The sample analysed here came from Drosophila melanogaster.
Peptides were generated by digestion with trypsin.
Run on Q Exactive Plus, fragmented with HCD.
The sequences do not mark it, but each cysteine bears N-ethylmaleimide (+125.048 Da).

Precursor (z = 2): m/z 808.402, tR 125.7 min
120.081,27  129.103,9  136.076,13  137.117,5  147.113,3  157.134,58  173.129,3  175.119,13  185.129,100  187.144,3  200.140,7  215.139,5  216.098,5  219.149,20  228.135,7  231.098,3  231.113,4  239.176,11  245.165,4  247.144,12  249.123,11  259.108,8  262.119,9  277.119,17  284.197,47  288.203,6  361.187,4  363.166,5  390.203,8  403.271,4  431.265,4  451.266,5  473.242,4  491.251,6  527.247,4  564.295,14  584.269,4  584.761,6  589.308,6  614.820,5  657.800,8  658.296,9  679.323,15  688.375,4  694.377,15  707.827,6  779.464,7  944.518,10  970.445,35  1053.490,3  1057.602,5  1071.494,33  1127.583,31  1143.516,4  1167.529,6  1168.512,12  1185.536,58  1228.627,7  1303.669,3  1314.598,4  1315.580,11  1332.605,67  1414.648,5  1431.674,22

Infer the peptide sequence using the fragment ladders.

At charge 2+, a precursor m/z of 808.402 gives a neutral mass of 1614.789 Da.

y series, C-terminal residue first, counted from water plus a proton (19.018):
y1 175.119: +156.101 = R
y2 288.203: +113.084 = L/I
y3 451.266: +163.063 = Y
y4 679.323: +228.057 = C(+125.05)
y6 970.445: +291.122 = perhaps Q + Y (order unknown)
y7 1071.494: +101.049 = T
y8 1185.536: +114.042 = N
y9 1332.605: +147.069 = F
y10 1431.674: +99.069 = V
The whole peptide (MH+) lies 184.12 above the last y ion, matching perhaps A + L/I (order unknown)

b ions in order from the N-terminus, measured from a proton (1.007):
b2 185.129: +184.122 = perhaps A + L/I (order unknown)
b3 284.197: +99.068 = V
b4 431.265: +147.068 = F

Result: <184.122>VFNT<291.122>CYLR, incomplete where a mass is shown. L is written for L/I.

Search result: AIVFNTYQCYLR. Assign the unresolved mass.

AI accounts for the 184.122 gap (calc. 184.121).
YQ accounts for the 291.122 gap (calc. 291.122).
Peptide mass: 1614.786 Da (calculated).

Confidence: confident, 99%
Identified fragments: 185.129 = b2; 1332.605 = y9; 1185.536 = y8; 157.134 = a2; 284.197 = b3; 970.445 = y6; 1071.494 = y7; 120.081 = imm. F; 1431.674 = y10; 219.149 = internal VF-CO; 679.323 = y4; 136.076 = imm. Y; 175.119 = y1; 1168.512 = y8-NH3; 247.144 = internal VF; 1315.580 = y9-NH3; 658.296 = y9-NH3^2; 262.119 = internal FN; 657.800 = y9-H2O^2; 707.827 = y10-NH3^2; 1167.529 = y8-H2O; 584.761 = y8-NH3^2; 288.203 = y2; 216.098 = internal NT; 451.266 = y3; 1414.648 = y10-NH3; 363.166 = internal FNT; 361.187 = internal VFN; 584.269 = y8-H2O^2; 431.265 = b4; 403.271 = a4; 1314.598 = y9-H2O; 527.247 = y7-H2O^2; 1053.490 = y7-H2O